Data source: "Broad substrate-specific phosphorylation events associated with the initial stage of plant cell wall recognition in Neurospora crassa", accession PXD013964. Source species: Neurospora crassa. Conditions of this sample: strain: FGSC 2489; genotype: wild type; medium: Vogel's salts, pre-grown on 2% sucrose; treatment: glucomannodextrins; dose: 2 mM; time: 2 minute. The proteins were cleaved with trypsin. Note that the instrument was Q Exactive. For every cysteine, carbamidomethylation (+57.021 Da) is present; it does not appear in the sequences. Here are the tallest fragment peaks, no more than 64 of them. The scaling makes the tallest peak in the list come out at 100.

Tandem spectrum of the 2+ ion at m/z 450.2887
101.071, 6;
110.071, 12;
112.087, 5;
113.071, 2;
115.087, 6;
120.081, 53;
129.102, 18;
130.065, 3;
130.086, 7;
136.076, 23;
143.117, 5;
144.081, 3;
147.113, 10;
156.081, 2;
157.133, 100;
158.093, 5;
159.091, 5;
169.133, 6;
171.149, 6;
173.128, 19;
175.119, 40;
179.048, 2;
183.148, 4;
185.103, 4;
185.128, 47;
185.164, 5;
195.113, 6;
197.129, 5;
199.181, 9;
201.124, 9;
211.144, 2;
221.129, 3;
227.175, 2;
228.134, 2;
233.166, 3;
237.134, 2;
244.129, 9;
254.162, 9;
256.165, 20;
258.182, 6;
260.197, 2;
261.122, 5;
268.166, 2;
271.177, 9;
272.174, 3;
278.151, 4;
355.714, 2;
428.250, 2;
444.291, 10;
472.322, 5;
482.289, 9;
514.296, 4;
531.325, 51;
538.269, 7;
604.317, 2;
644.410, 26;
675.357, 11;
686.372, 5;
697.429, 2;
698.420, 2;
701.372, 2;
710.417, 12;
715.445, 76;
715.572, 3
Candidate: AIAISGVIR
Confidence: confident
Precursor mass error: +3.2 ppm
Explained intensity: 58%
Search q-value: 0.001
Protein's organism: Neurospora crassa
Precursor neutral mass: 898.563 Da
Order not fixed by the main ion series: A1-I2, G6-I8
Peak labels:
ion	m/z
a2	157.13
y7	715.45
y5	531.33
b2	185.13
y1	175.12
y6	644.41
b3	256.17
int. IS-CO	173.13
y4	444.29
y2-NH3	271.18
int. SGV	244.13
int. IS	201.12
immonium R-NH3	112.09
y1-NH3	158.09
y5-NH3	514.30
y7-H2O	697.43
y7-NH3	698.42